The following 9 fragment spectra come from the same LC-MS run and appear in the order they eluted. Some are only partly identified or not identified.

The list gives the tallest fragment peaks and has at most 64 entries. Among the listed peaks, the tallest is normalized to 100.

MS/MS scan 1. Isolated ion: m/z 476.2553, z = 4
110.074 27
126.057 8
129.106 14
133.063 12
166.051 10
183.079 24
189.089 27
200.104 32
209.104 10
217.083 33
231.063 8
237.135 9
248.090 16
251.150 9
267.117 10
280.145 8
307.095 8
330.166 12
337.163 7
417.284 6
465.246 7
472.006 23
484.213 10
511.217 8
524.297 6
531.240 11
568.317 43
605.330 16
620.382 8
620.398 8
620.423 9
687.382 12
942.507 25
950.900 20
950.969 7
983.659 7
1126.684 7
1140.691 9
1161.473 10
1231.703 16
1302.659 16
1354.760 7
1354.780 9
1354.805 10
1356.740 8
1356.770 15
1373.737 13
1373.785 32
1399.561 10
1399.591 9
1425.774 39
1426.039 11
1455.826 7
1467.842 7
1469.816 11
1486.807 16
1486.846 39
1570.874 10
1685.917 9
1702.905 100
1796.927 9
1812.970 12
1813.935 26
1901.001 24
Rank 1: AQSELAAHQKKILHVDN
Reliability: 90%
Close rivals: -
Mass error: -10.4 ppm
Intensity explained: 58%
Matched peaks:
110.074 27 imm(H)
126.057 8 none
129.106 14 none
133.063 12 y1
166.051 10 none
183.079 24 b2-NH3
189.089 27 int. SE-CO
200.104 32 b2
209.104 10 int. AH
217.083 33 int. SE
231.063 8 y2-NH3
237.135 9 int. HV
248.090 16 y2
251.150 9 int. LH
267.117 10 none
280.145 8 int. AAH
307.095 8 none
330.166 12 int. SEL
337.163 7 int. AHQ
417.284 6 none
465.246 7 int. LHVD
472.006 23 precursor-NH3++++
484.213 10 y4
511.217 8 none
524.297 6 none
531.240 11 none
568.317 43 y15+++
605.330 16 none
620.382 8 none
620.398 8 none
620.423 9 none
687.382 12 y12++
942.507 25 none
950.900 20 none
950.969 7 none
983.659 7 none
1126.684 7 none
1140.691 9 none
1161.473 10 none
1231.703 16 y10
1302.659 16 none
1354.760 7 none
1354.780 9 none
1354.805 10 none
1356.740 8 y12-NH3
1356.770 15 none
1373.737 13 none
1373.785 32 y12
1399.561 10 none
1399.591 9 none
1425.774 39 none
1426.039 11 none
1455.826 7 none
1467.842 7 none
1469.816 11 y13-NH3
1486.807 16 none
1486.846 39 y13
1570.874 10 none
1685.917 9 y15-NH3
1702.905 100 y15
1796.927 9 none
1812.970 12 y16-H2O
1813.935 26 y16-NH3
1901.001 24 none

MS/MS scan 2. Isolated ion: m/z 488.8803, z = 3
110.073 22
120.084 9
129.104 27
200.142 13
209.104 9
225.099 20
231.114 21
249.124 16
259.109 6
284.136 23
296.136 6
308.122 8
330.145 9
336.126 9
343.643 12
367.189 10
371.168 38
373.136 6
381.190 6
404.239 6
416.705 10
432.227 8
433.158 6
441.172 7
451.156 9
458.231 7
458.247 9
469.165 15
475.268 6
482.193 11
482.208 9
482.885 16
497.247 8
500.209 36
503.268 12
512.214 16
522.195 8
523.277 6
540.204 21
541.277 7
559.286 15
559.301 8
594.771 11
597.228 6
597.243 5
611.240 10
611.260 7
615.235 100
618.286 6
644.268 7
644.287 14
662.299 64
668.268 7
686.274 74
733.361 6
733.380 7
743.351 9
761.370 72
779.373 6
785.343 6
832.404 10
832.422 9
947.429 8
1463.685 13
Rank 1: EFAKTCVADESHAG
Reliability: 99%
Close rivals: -
Mass error: -10.9 ppm
Intensity explained: 68%
Matched peaks:
110.073 22 imm(H)
120.084 9 none
129.104 27 none
200.142 13 int. AK
209.104 9 int. HA
225.099 20 int. SH
231.114 21 none
249.124 16 a2
259.109 6 b2-H2O
284.136 23 y3
296.136 6 int. SHA
308.122 8 y6++
330.145 9 b3-H2O
336.126 9 none
343.643 12 y7++
367.189 10 none
371.168 38 y4
373.136 6 none
381.190 6 b7-H2O++
404.239 6 none
416.705 10 b8-H2O++
432.227 8 int. KTCV
433.158 6 none
441.172 7 none
451.156 9 none
458.231 7 none
458.247 9 b4-H2O
469.165 15 int. DESH
475.268 6 none
482.193 11 y5-H2O
482.208 9 none
482.885 16 precursor-H2O+++
497.247 8 none
500.209 36 y5
503.268 12 none
512.214 16 none
522.195 8 none
523.277 6 none
540.204 21 none
541.277 7 none
559.286 15 b5-H2O
559.301 8 none
594.771 11 y12++
597.228 6 y6-H2O
597.243 5 none
611.240 10 none
611.260 7 none
615.235 100 y6
618.286 6 none
644.268 7 none
644.287 14 none
662.299 64 b6-H2O
668.268 7 y7-H2O
686.274 74 y7
733.361 6 none
733.380 7 none
743.351 9 none
761.370 72 b7-H2O
779.373 6 b7
785.343 6 y8
832.404 10 b8-H2O
832.422 9 none
947.429 8 b9-H2O
1463.685 13 none

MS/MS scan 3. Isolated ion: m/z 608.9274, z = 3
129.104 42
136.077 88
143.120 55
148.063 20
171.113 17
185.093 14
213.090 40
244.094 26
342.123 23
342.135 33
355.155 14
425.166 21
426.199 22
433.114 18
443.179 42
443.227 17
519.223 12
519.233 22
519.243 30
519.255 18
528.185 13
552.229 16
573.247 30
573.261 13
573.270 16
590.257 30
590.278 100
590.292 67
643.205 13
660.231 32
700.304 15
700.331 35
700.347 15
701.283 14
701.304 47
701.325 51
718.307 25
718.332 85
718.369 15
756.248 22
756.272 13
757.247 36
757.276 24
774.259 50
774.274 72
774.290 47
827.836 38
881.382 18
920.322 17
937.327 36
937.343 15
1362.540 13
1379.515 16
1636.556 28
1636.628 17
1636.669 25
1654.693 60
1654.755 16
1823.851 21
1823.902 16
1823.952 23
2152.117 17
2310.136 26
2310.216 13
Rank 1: GIPDETCNNYQAKDQE
Reliability: 90%
Close rivals: -
Mass error: -1.6 ppm
Intensity explained: 42%
Matched peaks:
129.104 42 none
136.077 88 imm(Y)
143.120 55 a2
148.063 20 y1
171.113 17 b2
185.093 14 none
213.090 40 none
244.094 26 none
342.123 23 none
342.135 33 int. PDE
355.155 14 none
425.166 21 none
426.199 22 none
433.114 18 none
443.179 42 int. PDET
443.227 17 int. QAKD
519.223 12 none
519.233 22 none
519.243 30 y4
519.255 18 none
528.185 13 none
552.229 16 y14+++
573.247 30 y5-NH3
573.261 13 none
573.270 16 none
590.257 30 none
590.278 100 y5
590.292 67 none
643.205 13 none
660.231 32 int. PDETCN
700.304 15 none
700.331 35 y6-H2O
700.347 15 none
701.283 14 none
701.304 47 y6-NH3
701.325 51 none
718.307 25 none
718.332 85 y6
718.369 15 none
756.248 22 none
756.272 13 none
757.247 36 none
757.276 24 none
774.259 50 none
774.274 72 none
774.290 47 none
827.836 38 y14++
881.382 18 y7
920.322 17 none
937.327 36 none
937.343 15 none
1362.540 13 none
1379.515 16 none
1636.556 28 none
1636.628 17 none
1636.669 25 y14-H2O
1654.693 60 y14
1654.755 16 none
1823.851 21 none
1823.902 16 none
1823.952 23 none
2152.117 17 none
2310.136 26 none
2310.216 13 none

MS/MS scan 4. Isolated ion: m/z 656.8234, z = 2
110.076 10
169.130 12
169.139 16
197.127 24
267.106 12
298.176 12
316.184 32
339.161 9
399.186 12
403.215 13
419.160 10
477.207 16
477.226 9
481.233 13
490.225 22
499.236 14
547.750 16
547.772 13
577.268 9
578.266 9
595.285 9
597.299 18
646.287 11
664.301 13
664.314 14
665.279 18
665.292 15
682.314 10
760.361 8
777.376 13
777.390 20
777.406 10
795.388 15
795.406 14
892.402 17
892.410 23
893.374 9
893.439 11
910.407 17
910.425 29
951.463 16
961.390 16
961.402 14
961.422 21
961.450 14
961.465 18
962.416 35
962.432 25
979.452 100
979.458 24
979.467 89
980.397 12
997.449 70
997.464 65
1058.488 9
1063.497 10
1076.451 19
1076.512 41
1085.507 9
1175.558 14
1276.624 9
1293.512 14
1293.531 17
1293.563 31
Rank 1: QVEHTSLDSPVT
Reliability: 99%
Close rivals: -
Mass error: +1.2 ppm
Intensity explained: 48%
Matched peaks:
110.076 10 none
169.130 12 int. PV-CO
169.139 16 none
197.127 24 int. PV
267.106 12 int. EH
298.176 12 y3-H2O
316.184 32 y3
339.161 9 b3-H2O
399.186 12 int. DSPV
403.215 13 y4
419.160 10 none
477.207 16 b4-NH3
477.226 9 none
481.233 13 none
490.225 22 b9-H2O++
499.236 14 b9++
547.750 16 b10++
547.772 13 none
577.268 9 b5-H2O
578.266 9 b5-NH3
595.285 9 b5
597.299 18 b11++
646.287 11 none
664.301 13 b6-H2O
664.314 14 none
665.279 18 none
665.292 15 b6-NH3
682.314 10 b6
760.361 8 none
777.376 13 none
777.390 20 b7-H2O
777.406 10 none
795.388 15 none
795.406 14 b7
892.402 17 none
892.410 23 b8-H2O
893.374 9 b8-NH3
893.439 11 none
910.407 17 none
910.425 29 b8
951.463 16 none
961.390 16 none
961.402 14 none
961.422 21 none
961.450 14 none
961.465 18 none
962.416 35 none
962.432 25 none
979.452 100 b9-H2O
979.458 24 none
979.467 89 none
980.397 12 b9-NH3
997.449 70 none
997.464 65 b9
1058.488 9 none
1063.497 10 none
1076.451 19 none
1076.512 41 b10-H2O
1085.507 9 y10
1175.558 14 b11-H2O
1276.624 9 none
1293.512 14 none
1293.531 17 none
1293.563 31 none

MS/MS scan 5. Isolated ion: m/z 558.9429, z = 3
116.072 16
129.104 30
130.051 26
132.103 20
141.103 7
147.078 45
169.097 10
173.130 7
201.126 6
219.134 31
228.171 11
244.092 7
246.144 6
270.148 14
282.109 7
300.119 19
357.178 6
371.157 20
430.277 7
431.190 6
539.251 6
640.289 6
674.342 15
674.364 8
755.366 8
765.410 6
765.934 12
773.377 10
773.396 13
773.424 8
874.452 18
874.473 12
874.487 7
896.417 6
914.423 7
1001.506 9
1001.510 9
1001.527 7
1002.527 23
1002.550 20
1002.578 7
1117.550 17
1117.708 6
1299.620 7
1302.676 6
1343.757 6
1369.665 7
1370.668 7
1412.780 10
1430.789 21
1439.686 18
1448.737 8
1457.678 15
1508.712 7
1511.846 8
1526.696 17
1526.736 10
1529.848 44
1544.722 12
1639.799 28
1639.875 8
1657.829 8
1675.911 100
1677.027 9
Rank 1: APSDPATTTAKADAASSL
Reliability: 90%
Close rivals: -
Mass error: -2.3 ppm
Intensity explained: 17%
Matched peaks:
116.072 16 none
129.104 30 none
130.051 26 none
132.103 20 y1
141.103 7 a2
147.078 45 none
169.097 10 b2
173.130 7 none
201.126 6 y2-H2O
219.134 31 y2
228.171 11 none
244.092 7 none
246.144 6 none
270.148 14 none
282.109 7 none
300.119 19 none
357.178 6 none
371.157 20 b4
430.277 7 none
431.190 6 none
539.251 6 b6
640.289 6 b7
674.342 15 none
674.364 8 none
755.366 8 none
765.410 6 none
765.934 12 none
773.377 10 none
773.396 13 none
773.424 8 none
874.452 18 none
874.473 12 none
874.487 7 none
896.417 6 none
914.423 7 none
1001.506 9 none
1001.510 9 none
1001.527 7 none
1002.527 23 none
1002.550 20 none
1002.578 7 none
1117.550 17 none
1117.708 6 none
1299.620 7 none
1302.676 6 none
1343.757 6 none
1369.665 7 b15
1370.668 7 b15 isotope
1412.780 10 none
1430.789 21 none
1439.686 18 b16-NH3
1448.737 8 none
1457.678 15 none
1508.712 7 none
1511.846 8 none
1526.696 17 b17-NH3
1526.736 10 none
1529.848 44 none
1544.722 12 none
1639.799 28 none
1639.875 8 none
1657.829 8 none
1675.911 100 none
1677.027 9 none

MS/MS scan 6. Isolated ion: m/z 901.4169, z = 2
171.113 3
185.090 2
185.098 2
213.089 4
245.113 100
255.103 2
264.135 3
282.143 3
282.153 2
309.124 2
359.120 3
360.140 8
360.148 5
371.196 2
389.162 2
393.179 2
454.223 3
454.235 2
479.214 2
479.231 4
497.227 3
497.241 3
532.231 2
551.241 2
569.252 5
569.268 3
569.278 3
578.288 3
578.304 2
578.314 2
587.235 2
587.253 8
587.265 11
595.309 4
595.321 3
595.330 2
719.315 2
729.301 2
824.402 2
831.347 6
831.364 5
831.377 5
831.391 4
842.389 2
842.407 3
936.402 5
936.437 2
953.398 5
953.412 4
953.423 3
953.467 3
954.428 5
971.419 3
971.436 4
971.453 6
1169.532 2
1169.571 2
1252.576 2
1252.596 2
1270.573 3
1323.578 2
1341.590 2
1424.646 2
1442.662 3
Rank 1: GLANGTVNDEPTTATDPE
Reliability: 90%
Close rivals: -
Mass error: +9.9 ppm
Intensity explained: 59%
Matched peaks:
171.113 3 b2
185.090 2 int. DP-CO
185.098 2 none
213.089 4 int. DP
245.113 100 y2
255.103 2 none
264.135 3 none
282.143 3 none
282.153 2 none
309.124 2 none
359.120 3 int. NDE
360.140 8 y3
360.148 5 none
371.196 2 int. PTTA
389.162 2 int. TATD
393.179 2 none
454.223 3 none
454.235 2 none
479.214 2 none
479.231 4 none
497.227 3 none
497.241 3 b6-NH3
532.231 2 y5
551.241 2 none
569.252 5 none
569.268 3 none
569.278 3 none
578.288 3 none
578.304 2 none
578.314 2 none
587.235 2 none
587.253 8 none
587.265 11 int. PTTATD
595.309 4 none
595.321 3 b7-H2O
595.330 2 none
719.315 2 none
729.301 2 none
824.402 2 b9-H2O
831.347 6 none
831.364 5 none
831.377 5 y8
831.391 4 none
842.389 2 none
842.407 3 b9
936.402 5 none
936.437 2 none
953.398 5 none
953.412 4 none
953.423 3 b10-H2O
953.467 3 none
954.428 5 b10-NH3
971.419 3 none
971.436 4 b10
971.453 6 none
1169.532 2 b12
1169.571 2 none
1252.576 2 b13-H2O
1252.596 2 none
1270.573 3 b13
1323.578 2 b14-H2O
1341.590 2 b14
1424.646 2 b15-H2O
1442.662 3 b15

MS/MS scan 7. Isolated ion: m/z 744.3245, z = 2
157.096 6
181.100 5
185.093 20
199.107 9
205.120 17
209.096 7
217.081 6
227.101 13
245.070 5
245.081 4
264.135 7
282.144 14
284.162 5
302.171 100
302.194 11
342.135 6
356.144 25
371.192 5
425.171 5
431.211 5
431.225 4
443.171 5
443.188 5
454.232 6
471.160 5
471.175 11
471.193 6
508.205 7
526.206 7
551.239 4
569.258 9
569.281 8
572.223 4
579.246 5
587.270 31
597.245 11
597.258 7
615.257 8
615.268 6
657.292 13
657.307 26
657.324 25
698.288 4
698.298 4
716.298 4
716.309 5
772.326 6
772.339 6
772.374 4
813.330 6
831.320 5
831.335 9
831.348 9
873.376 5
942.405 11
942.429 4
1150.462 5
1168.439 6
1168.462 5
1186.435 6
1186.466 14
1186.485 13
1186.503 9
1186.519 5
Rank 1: DEPTTATDPEEPSV
Reliability: 99%
Close rivals: -
Mass error: +2.2 ppm
Intensity explained: 62%
Matched peaks:
157.096 6 int. PS-CO
181.100 5 int. PT-H2O
185.093 20 int. PS
199.107 9 int. PT
205.120 17 y2
209.096 7 int. EP-H2O
217.081 6 a2
227.101 13 int. EP
245.070 5 none
245.081 4 b2
264.135 7 none
282.144 14 none
284.162 5 y3-H2O
302.171 100 y3
302.194 11 none
342.135 6 b3
356.144 25 int. PEE
371.192 5 int. PTTA
425.171 5 b4-H2O
431.211 5 y4
431.225 4 none
443.171 5 b4
443.188 5 none
454.232 6 none
471.160 5 none
471.175 11 int. DPEE
471.193 6 none
508.205 7 none
526.206 7 b5-H2O
551.239 4 none
569.258 9 none
569.281 8 none
572.223 4 none
579.246 5 none
587.270 31 a6
597.245 11 b6-H2O
597.258 7 none
615.257 8 b6
615.268 6 none
657.292 13 none
657.307 26 y6
657.324 25 none
698.288 4 none
698.298 4 b7-H2O
716.298 4 none
716.309 5 b7
772.326 6 none
772.339 6 y7
772.374 4 none
813.330 6 b8-H2O
831.320 5 none
831.335 9 b8
831.348 9 none
873.376 5 y8
942.405 11 none
942.429 4 none
1150.462 5 none
1168.439 6 none
1168.462 5 b11-H2O
1186.435 6 none
1186.466 14 b11
1186.485 13 none
1186.503 9 none
1186.519 5 none

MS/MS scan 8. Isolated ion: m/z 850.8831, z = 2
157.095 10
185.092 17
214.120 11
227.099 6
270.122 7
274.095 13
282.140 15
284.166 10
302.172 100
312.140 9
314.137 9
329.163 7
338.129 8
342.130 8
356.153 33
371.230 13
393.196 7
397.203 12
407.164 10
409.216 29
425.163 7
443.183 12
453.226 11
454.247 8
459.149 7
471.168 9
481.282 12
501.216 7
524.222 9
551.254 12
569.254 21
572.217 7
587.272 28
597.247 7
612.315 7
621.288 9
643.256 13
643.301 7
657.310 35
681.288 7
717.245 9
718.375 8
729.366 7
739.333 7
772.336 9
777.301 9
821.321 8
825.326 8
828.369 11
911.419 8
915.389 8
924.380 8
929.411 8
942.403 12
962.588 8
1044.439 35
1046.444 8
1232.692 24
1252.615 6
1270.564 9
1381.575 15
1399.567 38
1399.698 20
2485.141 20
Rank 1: VNDEPTTATDPEEPSV
Reliability: 90%
Close rivals: -
Mass error: +5.4 ppm
Intensity explained: 42%
Matched peaks:
157.095 10 none
185.092 17 none
214.120 11 b2
227.099 6 none
270.122 7 none
274.095 13 none
282.140 15 none
284.166 10 y3-H2O
302.172 100 y3
312.140 9 none
314.137 9 int. TDP
329.163 7 none
338.129 8 none
342.130 8 int. DEP
356.153 33 none
371.230 13 none
393.196 7 none
397.203 12 none
407.164 10 none
409.216 29 none
425.163 7 none
443.183 12 int. DEPT
453.226 11 none
454.247 8 none
459.149 7 none
471.168 9 int. DPEE
481.282 12 none
501.216 7 none
524.222 9 none
551.254 12 none
569.254 21 none
572.217 7 none
587.272 28 int. PTTATD
597.247 7 none
612.315 7 none
621.288 9 none
643.256 13 none
643.301 7 none
657.310 35 y6
681.288 7 none
717.245 9 none
718.375 8 none
729.366 7 none
739.333 7 b7-H2O
772.336 9 y7
777.301 9 none
821.321 8 none
825.326 8 none
828.369 11 b8
911.419 8 b9-H2O
915.389 8 none
924.380 8 none
929.411 8 b9
942.403 12 none
962.588 8 none
1044.439 35 b10
1046.444 8 none
1232.692 24 none
1252.615 6 none
1270.564 9 b12
1381.575 15 b13-H2O
1399.567 38 b13
1399.698 20 none
2485.141 20 none

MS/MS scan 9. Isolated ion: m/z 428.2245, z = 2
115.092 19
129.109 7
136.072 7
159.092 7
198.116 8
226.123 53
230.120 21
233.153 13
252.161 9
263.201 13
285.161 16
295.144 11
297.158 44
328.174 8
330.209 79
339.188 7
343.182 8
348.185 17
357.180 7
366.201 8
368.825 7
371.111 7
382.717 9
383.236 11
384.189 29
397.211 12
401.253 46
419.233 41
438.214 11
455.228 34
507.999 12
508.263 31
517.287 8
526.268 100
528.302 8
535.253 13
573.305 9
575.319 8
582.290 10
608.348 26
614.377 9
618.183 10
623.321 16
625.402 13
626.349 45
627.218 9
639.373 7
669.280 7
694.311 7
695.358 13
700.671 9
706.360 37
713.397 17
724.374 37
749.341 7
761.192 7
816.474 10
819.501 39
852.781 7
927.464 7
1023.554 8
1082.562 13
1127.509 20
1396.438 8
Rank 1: unidentified

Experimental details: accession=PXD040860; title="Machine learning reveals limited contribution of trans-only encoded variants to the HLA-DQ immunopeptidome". The sample material stems from Homo sapiens. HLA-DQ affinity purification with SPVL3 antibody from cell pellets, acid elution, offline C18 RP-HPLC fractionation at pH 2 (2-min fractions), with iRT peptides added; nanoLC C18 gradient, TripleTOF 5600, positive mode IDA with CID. The samples were not digested with a protease. Acquired on TripleTOF 5600.